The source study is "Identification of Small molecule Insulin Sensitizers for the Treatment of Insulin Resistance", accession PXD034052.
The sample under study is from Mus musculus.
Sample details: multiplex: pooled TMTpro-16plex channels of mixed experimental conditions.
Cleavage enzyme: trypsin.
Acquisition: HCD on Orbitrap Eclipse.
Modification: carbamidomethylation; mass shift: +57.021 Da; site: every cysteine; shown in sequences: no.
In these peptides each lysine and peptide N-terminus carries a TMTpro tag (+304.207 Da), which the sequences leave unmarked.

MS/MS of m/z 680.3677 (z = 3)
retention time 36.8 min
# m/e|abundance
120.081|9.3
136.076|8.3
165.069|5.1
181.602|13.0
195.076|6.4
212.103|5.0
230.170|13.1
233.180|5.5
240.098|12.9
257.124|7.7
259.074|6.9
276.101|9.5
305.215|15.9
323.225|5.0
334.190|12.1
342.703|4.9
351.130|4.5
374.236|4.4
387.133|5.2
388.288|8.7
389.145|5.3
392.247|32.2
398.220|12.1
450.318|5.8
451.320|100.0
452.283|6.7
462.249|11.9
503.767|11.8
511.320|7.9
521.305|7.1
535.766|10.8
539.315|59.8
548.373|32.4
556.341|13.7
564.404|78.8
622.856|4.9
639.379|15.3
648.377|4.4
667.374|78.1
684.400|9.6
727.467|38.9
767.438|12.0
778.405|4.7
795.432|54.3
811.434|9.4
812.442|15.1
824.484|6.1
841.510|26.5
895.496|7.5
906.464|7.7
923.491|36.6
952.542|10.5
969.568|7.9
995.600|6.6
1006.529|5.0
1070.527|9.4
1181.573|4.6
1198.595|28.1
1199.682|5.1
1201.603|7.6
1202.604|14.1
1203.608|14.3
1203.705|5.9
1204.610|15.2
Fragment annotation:
y1 +K 451.32
y2 +L 564.40
y3 +Y 727.47
y4 +N 841.51
y5 +Q 969.57
b1 +S 392.25
b2 +F 539.32
b3 +Q 667.37
b4 +Q 795.43
b5 +Q 923.49
b6 +M(ox) 1070.53
b7 +Q 1198.60
y4-NH3 824.48
y5-NH3 952.54
b2-H2O 521.31
b4-NH3 778.41
b5-NH3 906.46
b6-CH4SO 1006.53
a2 511.32
a3 639.38
a4 767.44
a5 895.50
int. QQ 257.12
int. QM(ox) 276.10
immonium F 120.08
immonium Y 136.08
whole tag 305.22
Candidates:
1) SFQQQM(ox)QNYLK: high, 99%
Elemental formula: C78[13C]14H145N19[15N]4O26S; Calculated mass: 2038.0803 Da; Error: +0.5 ppm; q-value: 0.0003; Protein: CD63 antigen (Cd63, P41731); Order taken from the database: none